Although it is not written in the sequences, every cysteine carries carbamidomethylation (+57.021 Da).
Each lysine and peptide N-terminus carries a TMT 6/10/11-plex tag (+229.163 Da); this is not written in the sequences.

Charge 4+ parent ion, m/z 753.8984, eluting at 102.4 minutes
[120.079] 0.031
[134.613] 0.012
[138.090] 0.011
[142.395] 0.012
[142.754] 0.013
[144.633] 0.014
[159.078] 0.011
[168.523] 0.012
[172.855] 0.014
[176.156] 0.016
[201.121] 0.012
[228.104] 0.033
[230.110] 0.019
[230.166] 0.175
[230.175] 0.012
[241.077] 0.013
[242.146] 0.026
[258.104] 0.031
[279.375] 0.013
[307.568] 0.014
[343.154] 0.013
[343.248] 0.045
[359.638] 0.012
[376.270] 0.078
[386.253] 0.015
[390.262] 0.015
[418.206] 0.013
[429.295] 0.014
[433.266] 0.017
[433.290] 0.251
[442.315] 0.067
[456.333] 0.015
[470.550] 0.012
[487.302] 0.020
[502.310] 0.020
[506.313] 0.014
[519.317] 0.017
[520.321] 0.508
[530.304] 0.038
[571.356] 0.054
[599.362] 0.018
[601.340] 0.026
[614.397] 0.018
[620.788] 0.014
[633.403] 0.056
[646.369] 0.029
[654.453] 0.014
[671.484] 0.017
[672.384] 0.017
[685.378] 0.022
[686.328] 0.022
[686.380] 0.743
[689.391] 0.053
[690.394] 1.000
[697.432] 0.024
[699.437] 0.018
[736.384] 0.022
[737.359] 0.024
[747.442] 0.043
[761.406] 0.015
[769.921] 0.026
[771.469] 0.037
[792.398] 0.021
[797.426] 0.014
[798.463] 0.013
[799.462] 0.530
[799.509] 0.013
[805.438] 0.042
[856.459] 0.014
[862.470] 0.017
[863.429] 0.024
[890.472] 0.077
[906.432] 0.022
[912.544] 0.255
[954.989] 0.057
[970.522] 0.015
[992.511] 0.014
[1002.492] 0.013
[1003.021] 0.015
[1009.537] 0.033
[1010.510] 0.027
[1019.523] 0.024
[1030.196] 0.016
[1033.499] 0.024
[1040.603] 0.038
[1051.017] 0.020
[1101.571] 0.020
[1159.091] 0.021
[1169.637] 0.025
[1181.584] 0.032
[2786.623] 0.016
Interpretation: LVEDLIQESM[Oxidation]AKGDFDNLSGK
Confidence: 99%
Molecular formula: C123[13C]12H221N28[15N]3O43S; Monoisotopic mass: 3011.6094 Da; Error: -14.9 ppm; Share of listed intensity explained: 61%; Protein's organism: Mus musculus; Residues whose order the peaks leave open: S9-M10, G13-D14
Fragment ions: 376.270 -> y1, 433.290 -> y2, 520.321 -> y3, 633.403 -> y4, 747.442 -> y5, 862.470 -> y6, 1009.537 -> y7, 1181.584 -> y9, 769.921 -> y10²⁺, 805.438 -> y11²⁺, 1051.017 -> y15²⁺, 343.248 -> b1, 442.315 -> b2, 571.356 -> b3, 686.380 -> b4, 799.462 -> b5, 912.544 -> b6, 1040.603 -> b7, 1169.637 -> b8, 502.310 -> y3-H2O, 992.511 -> y7-NH3, 761.406 -> y10-NH3²⁺, 771.469 -> a5, 201.121 -> int LS, 230.110 -> int QE-CO, 242.146 -> int IQ, 258.104 -> int QE, 343.154 -> int DNL, 429.295 -> int AK, 530.304 -> int KGD, 601.340 -> int AKGD, 120.079 -> imm(F), 230.166 -> intact tag

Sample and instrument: Organism(s): Mus musculus. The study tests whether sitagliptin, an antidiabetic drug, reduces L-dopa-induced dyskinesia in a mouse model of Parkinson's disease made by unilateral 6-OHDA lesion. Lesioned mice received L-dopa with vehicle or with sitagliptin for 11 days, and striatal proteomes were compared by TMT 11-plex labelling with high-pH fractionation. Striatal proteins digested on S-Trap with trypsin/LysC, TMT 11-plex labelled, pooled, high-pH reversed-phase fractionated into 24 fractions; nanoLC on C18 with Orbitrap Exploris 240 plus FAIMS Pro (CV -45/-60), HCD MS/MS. Recorded for this sample: run type: fraction series; material: striatum; mixed conditions: vehicle + L-dopa and sitagliptin + L-dopa; fraction: fraction 01. Proteins were digested with trypsin. Peptides were fragmented with HCD and the spectra were recorded on Orbitrap Exploris 240.